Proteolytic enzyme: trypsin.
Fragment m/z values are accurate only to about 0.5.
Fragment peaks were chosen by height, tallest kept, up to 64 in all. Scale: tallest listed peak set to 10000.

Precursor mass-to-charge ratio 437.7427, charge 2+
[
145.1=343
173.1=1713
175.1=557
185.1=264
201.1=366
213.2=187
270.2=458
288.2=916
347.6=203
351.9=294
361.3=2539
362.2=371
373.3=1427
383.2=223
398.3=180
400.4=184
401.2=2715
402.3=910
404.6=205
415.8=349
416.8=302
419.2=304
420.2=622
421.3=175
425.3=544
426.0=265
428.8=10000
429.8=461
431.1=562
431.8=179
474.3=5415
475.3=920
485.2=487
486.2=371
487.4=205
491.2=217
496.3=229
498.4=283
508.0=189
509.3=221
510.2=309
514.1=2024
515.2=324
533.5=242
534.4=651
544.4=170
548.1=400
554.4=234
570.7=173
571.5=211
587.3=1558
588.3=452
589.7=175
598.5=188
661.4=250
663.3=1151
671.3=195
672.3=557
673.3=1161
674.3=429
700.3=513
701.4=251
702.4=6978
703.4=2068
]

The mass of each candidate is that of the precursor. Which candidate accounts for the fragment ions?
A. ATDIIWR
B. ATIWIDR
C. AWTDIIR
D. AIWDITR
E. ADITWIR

A - ATDIIWR.

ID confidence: 99%
Peak assignments: 175.1 (y1); 361.3 (y2); 474.3 (y3); 587.3 (y4); 702.4 (y5); 173.1 (b2); 288.2 (b3); 401.2 (b4); 514.1 (b5); 700.3 (b6); 270.2 (b3-H2O); 383.2 (b4-H2O); 496.3 (b5-H2O); 145.1 (a2); 672.3 (a6); 428.8 (parent-H2O^2+); 362.2 (y2 isotope); 402.3 (b4 isotope); 475.3 (y3 isotope); 515.2 (b5 isotope); 588.3 (y4 isotope); 701.4 (b6 isotope); 703.4 (y5 isotope)